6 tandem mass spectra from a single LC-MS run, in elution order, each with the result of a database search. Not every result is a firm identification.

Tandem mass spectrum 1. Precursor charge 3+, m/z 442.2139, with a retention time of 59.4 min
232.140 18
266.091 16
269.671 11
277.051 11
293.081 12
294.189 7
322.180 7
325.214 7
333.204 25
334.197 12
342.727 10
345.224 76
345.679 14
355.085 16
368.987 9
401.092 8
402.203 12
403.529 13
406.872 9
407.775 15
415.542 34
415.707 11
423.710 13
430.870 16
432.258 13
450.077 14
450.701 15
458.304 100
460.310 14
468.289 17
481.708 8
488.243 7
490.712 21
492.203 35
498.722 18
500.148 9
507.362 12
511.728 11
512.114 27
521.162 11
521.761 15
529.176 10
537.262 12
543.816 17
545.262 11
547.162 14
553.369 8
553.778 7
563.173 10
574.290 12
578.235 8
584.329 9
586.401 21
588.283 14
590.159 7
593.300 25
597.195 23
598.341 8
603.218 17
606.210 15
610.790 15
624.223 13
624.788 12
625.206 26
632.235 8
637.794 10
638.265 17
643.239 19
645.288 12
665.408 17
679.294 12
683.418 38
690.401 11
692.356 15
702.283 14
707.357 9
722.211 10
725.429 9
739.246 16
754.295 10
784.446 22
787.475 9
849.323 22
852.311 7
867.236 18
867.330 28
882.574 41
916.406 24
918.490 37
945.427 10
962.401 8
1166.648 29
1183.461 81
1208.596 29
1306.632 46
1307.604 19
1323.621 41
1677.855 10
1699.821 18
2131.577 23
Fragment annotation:
232.140	y2
345.224	y3
355.085	a3
458.304	y4
481.708	b8-H2O++
490.712	b8++
512.114	b4
586.401	y5
625.206	b5
683.418	y6-NH3
722.211	b6-NH3
739.246	b6
849.323	b7-H2O
867.330	b7
962.401	b8-H2O
Hits:
- NDEELNKLLGR and an aluminium ion in place of three protons (+23.958 Da), position not fixed by the fragments: 90%
Measured neutral mass: 1323.620 Da

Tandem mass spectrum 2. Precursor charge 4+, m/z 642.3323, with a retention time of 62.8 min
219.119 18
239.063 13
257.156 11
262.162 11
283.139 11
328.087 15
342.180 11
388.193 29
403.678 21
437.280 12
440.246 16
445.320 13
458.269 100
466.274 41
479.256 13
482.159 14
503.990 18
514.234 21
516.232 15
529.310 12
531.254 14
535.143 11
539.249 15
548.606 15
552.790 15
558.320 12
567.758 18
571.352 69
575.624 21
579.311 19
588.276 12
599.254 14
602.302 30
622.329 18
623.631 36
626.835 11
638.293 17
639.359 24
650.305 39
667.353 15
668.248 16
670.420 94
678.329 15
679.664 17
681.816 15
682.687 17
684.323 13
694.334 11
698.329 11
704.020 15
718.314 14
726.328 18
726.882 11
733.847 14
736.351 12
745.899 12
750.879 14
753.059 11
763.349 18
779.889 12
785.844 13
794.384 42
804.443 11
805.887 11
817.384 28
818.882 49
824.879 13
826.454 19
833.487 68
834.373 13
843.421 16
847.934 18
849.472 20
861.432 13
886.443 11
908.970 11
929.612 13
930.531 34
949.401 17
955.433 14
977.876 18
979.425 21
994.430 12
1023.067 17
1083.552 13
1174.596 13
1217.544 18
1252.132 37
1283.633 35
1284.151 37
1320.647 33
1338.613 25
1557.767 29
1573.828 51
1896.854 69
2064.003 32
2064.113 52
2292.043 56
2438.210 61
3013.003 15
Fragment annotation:
257.156	y2-NH3
458.269	y4
558.320	y10++
571.352	y5
602.302	b11-H2O++
670.420	y6
726.328	b13++
818.882	b15++
833.487	y7
930.531	y8
1896.854	b17
2064.003	y19
2438.210	y22
Hits:
- KM[+15.9949]NLGVGAYRDDN[+0.9840]GKPYVLPSVR: 70%
- KM[+15.9949]N[+0.9840]LGVGAYRDDNGKPYVLPSVR: 15%
Measured neutral mass: 2565.300 Da

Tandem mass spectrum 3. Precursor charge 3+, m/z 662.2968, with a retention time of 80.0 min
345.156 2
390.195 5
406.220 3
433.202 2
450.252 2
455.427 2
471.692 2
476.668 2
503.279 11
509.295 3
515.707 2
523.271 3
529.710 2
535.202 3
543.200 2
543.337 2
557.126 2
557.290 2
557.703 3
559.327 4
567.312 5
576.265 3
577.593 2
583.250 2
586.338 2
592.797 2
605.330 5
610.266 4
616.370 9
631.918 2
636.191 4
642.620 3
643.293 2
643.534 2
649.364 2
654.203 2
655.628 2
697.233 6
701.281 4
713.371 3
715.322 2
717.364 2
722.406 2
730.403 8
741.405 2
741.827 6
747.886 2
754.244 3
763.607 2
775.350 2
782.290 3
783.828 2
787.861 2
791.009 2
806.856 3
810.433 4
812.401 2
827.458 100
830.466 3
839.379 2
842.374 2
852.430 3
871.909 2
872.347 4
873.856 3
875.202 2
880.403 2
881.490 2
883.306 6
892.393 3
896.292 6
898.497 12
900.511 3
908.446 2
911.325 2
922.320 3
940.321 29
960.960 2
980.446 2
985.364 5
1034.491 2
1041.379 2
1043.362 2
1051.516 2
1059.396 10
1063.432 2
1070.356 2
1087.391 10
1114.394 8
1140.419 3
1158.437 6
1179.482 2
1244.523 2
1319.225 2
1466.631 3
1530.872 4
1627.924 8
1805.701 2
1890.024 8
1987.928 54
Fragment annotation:
390.195	y3
503.279	y4
567.312	int PNILE
616.370	y5
697.233	b7
713.371	y6-NH3
730.403	y6
810.433	y7-NH3
827.458	y7
881.490	y8-NH3
883.306	b9
898.497	y8
922.320	b10-H2O
940.321	b10
1059.396	a11
1070.356	b11-NH3
1087.391	b11
1140.419	b12-H2O
1158.437	b12
Hits:
- DATNVGDEGGFAPNILENK + an aluminium ion in place of three protons (+23.958 Da) (site open): 90%
Measured neutral mass: 1983.869 Da

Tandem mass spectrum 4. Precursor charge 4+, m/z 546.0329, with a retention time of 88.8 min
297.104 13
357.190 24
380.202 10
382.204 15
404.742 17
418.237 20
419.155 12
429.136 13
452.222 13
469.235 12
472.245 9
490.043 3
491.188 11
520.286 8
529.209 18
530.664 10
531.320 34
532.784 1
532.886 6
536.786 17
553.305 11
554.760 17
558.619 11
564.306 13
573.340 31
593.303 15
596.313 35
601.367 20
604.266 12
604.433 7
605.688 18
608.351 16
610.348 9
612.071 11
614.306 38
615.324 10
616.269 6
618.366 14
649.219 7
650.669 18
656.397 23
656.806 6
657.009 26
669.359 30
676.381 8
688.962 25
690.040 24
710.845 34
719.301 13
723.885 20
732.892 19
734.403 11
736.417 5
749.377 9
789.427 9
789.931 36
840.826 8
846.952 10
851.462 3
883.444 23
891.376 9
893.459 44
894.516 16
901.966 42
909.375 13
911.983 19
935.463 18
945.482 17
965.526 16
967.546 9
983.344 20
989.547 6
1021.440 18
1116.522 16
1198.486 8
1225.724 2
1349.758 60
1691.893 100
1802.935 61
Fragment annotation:
491.188	int TM[+15.9949]QN
531.320	y4
604.266	b5
723.885	y12-H2O++
732.892	y12++
789.427	y13++
894.516	y7
901.966	y15-NH3++
945.482	b16-H2O++
965.526	y8
1349.758	y11
1691.893	y14
1802.935	y15-NH3
Hits:
- ITM[+15.9949]QNLN[+0.9840]DRLASYLEKVR: 45%
Measured neutral mass: 2180.102 Da

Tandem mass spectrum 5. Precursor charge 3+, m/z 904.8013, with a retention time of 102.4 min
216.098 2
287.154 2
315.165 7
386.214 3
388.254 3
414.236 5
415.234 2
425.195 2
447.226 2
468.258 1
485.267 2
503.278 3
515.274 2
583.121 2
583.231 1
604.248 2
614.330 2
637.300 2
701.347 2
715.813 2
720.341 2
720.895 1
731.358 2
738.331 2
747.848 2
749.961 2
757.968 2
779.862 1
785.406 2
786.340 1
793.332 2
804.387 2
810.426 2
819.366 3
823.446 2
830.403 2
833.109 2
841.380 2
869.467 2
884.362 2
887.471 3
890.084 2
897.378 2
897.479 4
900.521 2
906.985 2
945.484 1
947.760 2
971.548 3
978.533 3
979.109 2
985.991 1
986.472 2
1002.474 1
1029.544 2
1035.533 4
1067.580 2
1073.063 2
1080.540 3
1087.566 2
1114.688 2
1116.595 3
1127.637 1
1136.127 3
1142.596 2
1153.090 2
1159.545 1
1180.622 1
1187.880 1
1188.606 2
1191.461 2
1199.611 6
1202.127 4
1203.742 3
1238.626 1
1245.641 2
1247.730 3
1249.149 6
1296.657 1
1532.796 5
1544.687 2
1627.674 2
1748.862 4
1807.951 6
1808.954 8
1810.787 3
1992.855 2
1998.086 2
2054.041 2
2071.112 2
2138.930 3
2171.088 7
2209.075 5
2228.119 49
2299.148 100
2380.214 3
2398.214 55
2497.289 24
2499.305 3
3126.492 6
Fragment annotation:
216.098	b2
315.165	b3
414.236	b4
485.267	b5
823.446	y14++
1035.533	y17++
1180.622	b11
1199.611	y21++
1249.149	y22++
1532.796	y13
2171.088	y18
2228.119	y19
2299.148	y20
2380.214	y21-H2O
2398.214	y21
2497.289	y22
Hits:
- SQVVAGTNYFIKVHVGDED[-18.0106]FVHLR: 15%
- SQVVAGTNYFIKVHVGD[-18.0106]EDFVHLR: 15%
- SQVVAGTNYFIKVHVGDE[-18.0106]DFVHLR: 10%
Measured neutral mass: 2711.382 Da

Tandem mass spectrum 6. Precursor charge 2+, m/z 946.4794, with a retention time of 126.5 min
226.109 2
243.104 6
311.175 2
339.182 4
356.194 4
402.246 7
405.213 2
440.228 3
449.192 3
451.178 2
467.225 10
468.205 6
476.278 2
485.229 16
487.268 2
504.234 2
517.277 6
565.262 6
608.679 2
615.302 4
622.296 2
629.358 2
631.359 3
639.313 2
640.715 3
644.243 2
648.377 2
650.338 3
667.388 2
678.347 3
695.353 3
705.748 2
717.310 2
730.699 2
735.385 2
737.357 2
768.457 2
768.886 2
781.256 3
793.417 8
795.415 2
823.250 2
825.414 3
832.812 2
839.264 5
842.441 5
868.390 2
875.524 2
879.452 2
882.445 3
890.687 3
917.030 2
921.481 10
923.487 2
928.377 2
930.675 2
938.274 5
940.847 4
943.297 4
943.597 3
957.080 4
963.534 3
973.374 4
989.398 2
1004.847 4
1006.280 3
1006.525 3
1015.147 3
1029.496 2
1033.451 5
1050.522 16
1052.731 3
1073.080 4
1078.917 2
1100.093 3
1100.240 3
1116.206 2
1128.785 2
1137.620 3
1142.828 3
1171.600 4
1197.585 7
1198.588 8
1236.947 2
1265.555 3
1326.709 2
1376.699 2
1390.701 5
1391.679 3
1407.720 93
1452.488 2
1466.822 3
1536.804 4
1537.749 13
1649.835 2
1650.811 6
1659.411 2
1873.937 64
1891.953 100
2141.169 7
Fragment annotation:
243.104	b2
356.194	b3
402.246	y3
405.213	int QYI
467.225	b4-H2O
468.205	b4-NH3
485.229	b4
517.277	y4
565.262	b5-NH3
678.347	b6-NH3
695.353	y11-H2O++
768.886	y12++
793.417	y6
825.414	y13++
842.441	b7
882.445	y14++
921.481	y7
1050.522	y8
1197.585	y9
1198.588	y9 iso1
1390.701	y11-NH3
1407.720	y11
1649.835	y13
1891.953	precursor
Hits:
- QNLEPLFEQYIN[+0.9840]NLR: 98%
Intensity explained: 54%
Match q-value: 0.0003
Measured neutral mass: 1890.944 Da

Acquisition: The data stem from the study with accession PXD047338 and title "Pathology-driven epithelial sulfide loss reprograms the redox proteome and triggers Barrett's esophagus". The origin of the sample is Homo sapiens. Sample conditions: material: esophageal biopsy. Proteolytic enzyme: trypsin. Acquisition was done on timsTOF Pro 2.